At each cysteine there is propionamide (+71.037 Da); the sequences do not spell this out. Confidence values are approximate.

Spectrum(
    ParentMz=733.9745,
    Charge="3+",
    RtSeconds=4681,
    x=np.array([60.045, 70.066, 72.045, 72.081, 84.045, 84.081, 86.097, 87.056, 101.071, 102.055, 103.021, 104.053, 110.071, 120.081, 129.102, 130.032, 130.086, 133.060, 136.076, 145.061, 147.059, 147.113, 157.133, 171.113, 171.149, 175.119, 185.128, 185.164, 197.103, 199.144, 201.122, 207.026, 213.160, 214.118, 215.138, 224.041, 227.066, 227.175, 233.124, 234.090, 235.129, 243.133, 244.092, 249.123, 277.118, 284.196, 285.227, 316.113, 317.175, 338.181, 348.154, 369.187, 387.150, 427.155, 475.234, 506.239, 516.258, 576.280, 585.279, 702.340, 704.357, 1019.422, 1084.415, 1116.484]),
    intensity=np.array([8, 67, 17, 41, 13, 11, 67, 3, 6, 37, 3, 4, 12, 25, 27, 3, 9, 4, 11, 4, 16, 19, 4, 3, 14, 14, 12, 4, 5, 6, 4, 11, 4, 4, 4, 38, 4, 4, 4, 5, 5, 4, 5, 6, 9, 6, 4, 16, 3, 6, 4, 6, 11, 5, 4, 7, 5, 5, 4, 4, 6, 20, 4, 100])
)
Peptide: unknown

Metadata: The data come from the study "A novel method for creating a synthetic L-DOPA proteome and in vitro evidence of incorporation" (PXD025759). Sample from Homo sapiens. Digestion enzyme: trypsin. MS instrument: Q Exactive.